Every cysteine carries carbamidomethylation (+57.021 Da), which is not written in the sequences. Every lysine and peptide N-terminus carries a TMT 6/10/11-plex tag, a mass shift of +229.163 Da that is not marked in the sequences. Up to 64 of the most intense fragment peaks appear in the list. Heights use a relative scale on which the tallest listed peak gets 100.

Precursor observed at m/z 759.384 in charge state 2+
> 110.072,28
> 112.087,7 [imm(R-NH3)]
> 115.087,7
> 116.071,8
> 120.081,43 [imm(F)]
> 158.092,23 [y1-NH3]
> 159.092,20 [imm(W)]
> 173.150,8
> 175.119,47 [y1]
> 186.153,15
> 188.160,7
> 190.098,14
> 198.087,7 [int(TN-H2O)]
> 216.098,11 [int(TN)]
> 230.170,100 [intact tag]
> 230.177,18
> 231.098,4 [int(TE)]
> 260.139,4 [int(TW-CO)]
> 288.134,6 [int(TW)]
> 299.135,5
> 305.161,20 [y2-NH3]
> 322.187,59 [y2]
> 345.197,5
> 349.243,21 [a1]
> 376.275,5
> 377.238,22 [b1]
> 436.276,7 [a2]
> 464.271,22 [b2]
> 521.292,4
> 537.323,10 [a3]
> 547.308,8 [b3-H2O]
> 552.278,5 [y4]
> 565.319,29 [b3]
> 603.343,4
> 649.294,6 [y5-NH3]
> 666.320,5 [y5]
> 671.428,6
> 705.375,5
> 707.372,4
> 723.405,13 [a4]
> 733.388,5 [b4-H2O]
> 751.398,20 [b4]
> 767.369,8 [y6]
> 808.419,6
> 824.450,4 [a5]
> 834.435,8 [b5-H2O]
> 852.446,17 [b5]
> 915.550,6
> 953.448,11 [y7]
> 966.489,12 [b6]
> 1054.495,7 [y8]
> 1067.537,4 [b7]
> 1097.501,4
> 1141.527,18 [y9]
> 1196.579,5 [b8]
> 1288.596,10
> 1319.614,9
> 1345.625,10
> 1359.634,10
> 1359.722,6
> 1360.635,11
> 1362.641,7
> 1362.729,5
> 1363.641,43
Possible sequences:
- FSTWTNTEFR - 99%
Mods: only the fixed ones; Chemical formula: C67[13C]4H101N16[15N]O20; Intensity explained: 70%; Protein: Epoxide hydrolase 1 (EPHX1, P07099); Location: 329-338; Protein's organism: Homo sapiens; Precursor neutral mass: 1516.753 Da

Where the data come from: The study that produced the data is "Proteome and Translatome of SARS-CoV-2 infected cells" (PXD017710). The sample analysed here came from Homo sapiens. Sample details: run type: fraction series; material: cells; fraction: 7. The digesting enzyme was trypsin. MS2 spectra: HCD, acquired on Q Exactive HF.